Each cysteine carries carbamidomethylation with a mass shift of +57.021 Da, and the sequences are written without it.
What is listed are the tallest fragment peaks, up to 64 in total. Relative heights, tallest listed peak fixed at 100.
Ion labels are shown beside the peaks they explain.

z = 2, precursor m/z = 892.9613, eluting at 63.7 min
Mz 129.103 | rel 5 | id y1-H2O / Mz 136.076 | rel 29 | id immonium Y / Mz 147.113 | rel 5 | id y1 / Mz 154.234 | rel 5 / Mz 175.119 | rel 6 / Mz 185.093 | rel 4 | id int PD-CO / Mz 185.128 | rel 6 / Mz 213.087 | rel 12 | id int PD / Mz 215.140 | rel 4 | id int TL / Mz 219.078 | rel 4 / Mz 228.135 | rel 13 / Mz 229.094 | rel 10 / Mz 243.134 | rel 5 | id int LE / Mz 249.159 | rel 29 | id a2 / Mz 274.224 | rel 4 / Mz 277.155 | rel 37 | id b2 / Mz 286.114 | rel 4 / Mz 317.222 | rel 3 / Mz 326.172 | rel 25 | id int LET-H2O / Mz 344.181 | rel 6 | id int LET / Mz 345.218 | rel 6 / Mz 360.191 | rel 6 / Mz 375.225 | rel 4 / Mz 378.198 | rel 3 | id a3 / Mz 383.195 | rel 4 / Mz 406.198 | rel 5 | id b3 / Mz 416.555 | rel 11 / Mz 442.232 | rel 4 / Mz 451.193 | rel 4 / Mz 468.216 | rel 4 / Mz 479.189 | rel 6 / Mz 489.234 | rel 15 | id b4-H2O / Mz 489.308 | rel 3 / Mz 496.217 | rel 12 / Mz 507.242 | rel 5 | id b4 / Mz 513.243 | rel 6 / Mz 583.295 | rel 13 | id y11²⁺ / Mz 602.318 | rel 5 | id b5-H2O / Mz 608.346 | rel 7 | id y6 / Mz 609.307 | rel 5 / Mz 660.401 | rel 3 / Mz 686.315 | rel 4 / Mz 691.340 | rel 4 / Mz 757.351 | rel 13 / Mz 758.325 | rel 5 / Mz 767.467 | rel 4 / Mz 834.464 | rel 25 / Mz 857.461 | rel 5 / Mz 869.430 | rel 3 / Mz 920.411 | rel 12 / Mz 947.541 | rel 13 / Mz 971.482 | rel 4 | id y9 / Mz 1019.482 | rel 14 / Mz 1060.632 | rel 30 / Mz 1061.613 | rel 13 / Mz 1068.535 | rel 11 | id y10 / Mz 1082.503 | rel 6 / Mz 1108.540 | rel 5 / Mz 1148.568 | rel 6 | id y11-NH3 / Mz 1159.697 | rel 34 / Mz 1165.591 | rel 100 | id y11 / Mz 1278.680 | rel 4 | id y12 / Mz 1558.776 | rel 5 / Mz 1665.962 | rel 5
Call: YLETLPPDTFGAAYVK (99%)
PTMs: none; Elemental formula: C85H125N17O25; Mass error: +2.7 ppm; Explained intensity: 51%; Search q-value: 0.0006; Observed mass: 1783.908 Da; Order taken from the database: Y1-L2, D8-F10, G11-V15

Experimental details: Origin (species): Drosophila melanogaster. The sample: material: flight muscle. Protein digestion was performed with trypsin. MS2 spectra: HCD, acquired on Q Exactive HF.